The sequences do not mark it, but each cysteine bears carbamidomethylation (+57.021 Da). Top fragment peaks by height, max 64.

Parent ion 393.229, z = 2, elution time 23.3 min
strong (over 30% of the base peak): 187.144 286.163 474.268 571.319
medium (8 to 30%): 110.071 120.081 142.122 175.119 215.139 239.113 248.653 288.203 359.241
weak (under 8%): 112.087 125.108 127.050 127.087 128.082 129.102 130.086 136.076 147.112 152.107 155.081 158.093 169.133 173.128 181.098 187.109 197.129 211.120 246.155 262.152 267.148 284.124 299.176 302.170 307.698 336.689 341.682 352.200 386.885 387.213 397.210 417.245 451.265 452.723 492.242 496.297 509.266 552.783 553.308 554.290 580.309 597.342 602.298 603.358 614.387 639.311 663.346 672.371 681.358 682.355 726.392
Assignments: 112.087 imm. R-NH3; 127.087 internal-PG-CO; 155.081 internal-PG; 158.093 y1-NH3; 175.119 y1; 187.144 a2; 197.129 b2-H2O; 215.139 b2; 284.124 internal-PGE; 286.163 y5^2+; 288.203 y2; 336.689 y6^2+; 397.210 internal-PGEL; 417.245 y3; 474.268 y4; 553.308 y5-H2O; 554.290 y5-NH3; 571.319 y5; 672.371 y6
Peptide: LTPGELR [near certain]
Modifications: none
Elemental formula: C34H60N10O11
Theoretical neutral mass: 784.4443 Da
Protein: Delphilin (Grid2ip, Q0QWG9)
Residues: 904-910
Species: Mus musculus
Observed mass: 784.443 Da
Residues the ladder does not order: none

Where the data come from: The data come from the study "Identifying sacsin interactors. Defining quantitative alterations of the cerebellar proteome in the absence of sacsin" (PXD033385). Species listed for the study: Homo sapiens and Mus musculus. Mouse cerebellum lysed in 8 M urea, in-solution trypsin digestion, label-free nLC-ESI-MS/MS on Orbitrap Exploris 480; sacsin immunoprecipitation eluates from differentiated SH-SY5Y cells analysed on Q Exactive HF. Conditions of this sample: strain: C57BL/6; material: cerebellum; genotype: wild type; extract: whole tissue lysate (8 M urea); method: Orbitrap Exploris 480. Proteolytic enzyme: trypsin. MS2 fragmentation method: HCD.